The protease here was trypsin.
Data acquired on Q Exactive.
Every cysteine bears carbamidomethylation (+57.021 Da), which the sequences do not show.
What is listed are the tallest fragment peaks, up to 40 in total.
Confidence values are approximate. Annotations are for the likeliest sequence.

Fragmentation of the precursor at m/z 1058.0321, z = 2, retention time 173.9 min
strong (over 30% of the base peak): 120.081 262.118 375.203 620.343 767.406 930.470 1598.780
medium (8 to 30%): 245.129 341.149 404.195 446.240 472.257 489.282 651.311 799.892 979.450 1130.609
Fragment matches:
620.343  y5
767.406  y6 +F
930.470  y7 +Y
1598.780  y14
799.892  y14++
262.118  b2 +FN
375.203  b3 +I
446.240  b4 +A
245.129  internal-FP
120.081  imm F
Peptide: FNIAAPGADQSIYFPFTQK [high]
Calculated mass: 2114.0473 Da; Precursor mass error: +1.1 ppm; Share of listed intensity explained: 83%; Bond coverage: 7 of 18; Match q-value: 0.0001; Observed mass: 2114.050 Da; Stretches of unproven order: F1-N2, P6-I12, P15-K19